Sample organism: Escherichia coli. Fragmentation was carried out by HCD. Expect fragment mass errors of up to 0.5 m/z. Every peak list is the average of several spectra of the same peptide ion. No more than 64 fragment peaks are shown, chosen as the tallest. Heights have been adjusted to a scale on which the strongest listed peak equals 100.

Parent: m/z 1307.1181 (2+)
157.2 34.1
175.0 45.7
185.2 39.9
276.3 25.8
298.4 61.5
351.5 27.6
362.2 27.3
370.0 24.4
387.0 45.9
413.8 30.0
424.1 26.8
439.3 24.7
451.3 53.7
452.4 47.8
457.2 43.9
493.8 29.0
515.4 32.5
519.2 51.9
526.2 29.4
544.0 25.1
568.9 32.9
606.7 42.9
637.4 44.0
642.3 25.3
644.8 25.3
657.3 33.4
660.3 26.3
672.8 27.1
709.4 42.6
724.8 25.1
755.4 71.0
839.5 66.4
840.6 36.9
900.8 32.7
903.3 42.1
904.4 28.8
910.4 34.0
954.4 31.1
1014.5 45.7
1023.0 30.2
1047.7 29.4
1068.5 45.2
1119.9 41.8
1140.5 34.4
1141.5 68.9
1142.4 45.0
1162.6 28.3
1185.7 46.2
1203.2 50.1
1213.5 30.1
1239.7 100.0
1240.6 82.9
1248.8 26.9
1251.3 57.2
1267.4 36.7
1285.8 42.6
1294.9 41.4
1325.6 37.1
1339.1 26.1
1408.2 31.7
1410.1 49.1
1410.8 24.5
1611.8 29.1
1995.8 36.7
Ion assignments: 451.3 = y3 +LYR; 637.4 = y4 +W; 839.5 = y6 +MA; 954.4 = y7 +D; 1140.5 = y8 +W; 1239.7 = y9 +V; 1611.8 = y13; 660.3 = b7; 157.2 = y1-H2O; 185.2 = b2-H2O; 642.3 = b7-H2O; 755.4 = b8-H2O; 840.6 = y6 13C; 1240.6 = y9 13C
What it could be:
1) TTLAGDTLDNSN(deam)GIVWDMAWLYR	fairly high
Cleavages seen: 8 of 22
Protein's organism: Escherichia coli
Residues whose order the peaks leave open: T1-T7, L8-N10, S11-I14, M18-A19, L21-R23